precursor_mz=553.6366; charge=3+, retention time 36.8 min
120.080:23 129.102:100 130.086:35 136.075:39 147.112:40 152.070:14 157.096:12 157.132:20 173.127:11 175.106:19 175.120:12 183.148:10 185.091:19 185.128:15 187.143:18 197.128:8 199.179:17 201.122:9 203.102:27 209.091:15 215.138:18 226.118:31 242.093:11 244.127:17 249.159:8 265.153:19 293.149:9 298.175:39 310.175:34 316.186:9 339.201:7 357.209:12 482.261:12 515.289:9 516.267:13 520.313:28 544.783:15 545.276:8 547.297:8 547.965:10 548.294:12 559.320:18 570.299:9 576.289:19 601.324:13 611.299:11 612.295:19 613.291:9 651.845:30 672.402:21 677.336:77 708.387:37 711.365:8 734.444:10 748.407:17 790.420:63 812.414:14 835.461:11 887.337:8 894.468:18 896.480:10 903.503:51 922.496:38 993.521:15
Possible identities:
- DKLTLGHC(cam)TLPIYK	99%
Molecular formula: C75H123N19O21S
Theoretical neutral mass: 1657.8862 Da
Mass error: +1.1 ppm
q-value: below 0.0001
Source protein: DnaJ homolog subfamily C member 2 (dnj-11, Q94216)
Position in protein: 34-47
Observed mass: 1657.888 Da
Order not shown by the fragments: T9-L10, P11-I12
Identified fragments:
- 129.102: y1-H2O+
- 130.086: y1-NH3+
- 136.075: immonium Y
- 147.112: y1+
- 226.118: b2-H2O+
- 244.127: b2+
- 293.149: y2-NH3+
- 310.175: y2+
- 339.201: b3-H2O+
- 357.209: b3+
- 515.289: y13+++
- 516.267: y8++
- 520.313: y4+
- 544.783: y9++
- 547.965: prec-NH3+++
- 570.299: b10++
- 601.324: y10++
- 651.845: y11++
- 708.387: y12++
- 734.444: y6+
- 748.407: b7-NH3+
- 894.468: y7+

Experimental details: Origin (species): Caenorhabditis elegans. Recorded for this sample: material: embryos; treatment: heat stress (26 °C); extract: GFP-Trap immunoprecipitation. Proteolytic enzyme: trypsin. Instrument: Orbitrap Exploris 480 (fragmentation by HCD).